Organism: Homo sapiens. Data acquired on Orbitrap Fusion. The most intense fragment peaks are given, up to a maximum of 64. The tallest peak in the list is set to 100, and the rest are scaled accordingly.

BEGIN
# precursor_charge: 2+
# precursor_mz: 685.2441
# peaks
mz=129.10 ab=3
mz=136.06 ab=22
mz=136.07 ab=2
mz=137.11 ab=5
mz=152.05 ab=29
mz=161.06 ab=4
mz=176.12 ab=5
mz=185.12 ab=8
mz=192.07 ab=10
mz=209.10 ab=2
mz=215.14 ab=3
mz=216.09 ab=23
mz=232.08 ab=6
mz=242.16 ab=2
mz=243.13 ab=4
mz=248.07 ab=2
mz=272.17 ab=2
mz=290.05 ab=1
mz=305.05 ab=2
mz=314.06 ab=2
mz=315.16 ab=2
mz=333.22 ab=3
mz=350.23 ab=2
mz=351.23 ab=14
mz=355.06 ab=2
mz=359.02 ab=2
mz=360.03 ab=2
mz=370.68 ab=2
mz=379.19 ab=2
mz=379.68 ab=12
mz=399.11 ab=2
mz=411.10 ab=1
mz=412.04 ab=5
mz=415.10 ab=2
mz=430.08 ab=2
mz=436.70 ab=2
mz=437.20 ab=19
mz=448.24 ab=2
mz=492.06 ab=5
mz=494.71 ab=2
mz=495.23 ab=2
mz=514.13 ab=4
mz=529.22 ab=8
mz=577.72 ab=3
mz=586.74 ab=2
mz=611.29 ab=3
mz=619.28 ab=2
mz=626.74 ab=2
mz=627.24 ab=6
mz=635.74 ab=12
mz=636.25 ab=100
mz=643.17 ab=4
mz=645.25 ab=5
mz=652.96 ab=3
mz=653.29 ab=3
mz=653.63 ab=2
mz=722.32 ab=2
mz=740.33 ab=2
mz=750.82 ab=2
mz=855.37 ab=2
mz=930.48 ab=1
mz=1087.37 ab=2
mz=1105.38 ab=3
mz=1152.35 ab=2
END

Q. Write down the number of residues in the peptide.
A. 10 residues long.

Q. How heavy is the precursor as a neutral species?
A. Applying (m/z − 1.00728) × 2 yields 1368.474 Da.

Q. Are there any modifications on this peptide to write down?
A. Yes (acetylation on the N-terminus, phosphorylation on S3, a heavy SILAC label on R9 and a heavy SILAC label on R10).

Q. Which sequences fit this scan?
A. [Acetyl]-GDS[Phospho]DDEYDR[Label:13C(6)15N(4)]R[Label:13C(6)15N(4)], 99%

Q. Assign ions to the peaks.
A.
* 136.07 = imm. Y
* 185.12 = y(1)
* 333.22 = y(2)-18
* 351.23 = y(2)
* 370.68 = y(5)-18^2+
* 379.68 = y(5)^2+
* 399.11 = b(4)-98
* 437.20 = y(6)^2+
* 494.71 = y(7)^2+
* 514.13 = b(5)-98
* 529.22 = y(8)-98^2+
* 586.74 = y(9)-98^2+
* 636.25 = precursor-98^2+
* 643.17 = b(6)-98
* 855.37 = y(6)-18
* 1087.37 = b(9)-98

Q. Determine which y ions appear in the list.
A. y1, y2, y5, y6 and y7.

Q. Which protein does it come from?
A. Serrate RNA effector molecule homolog (SRRT, Q9BXP5), residues 2 to 11.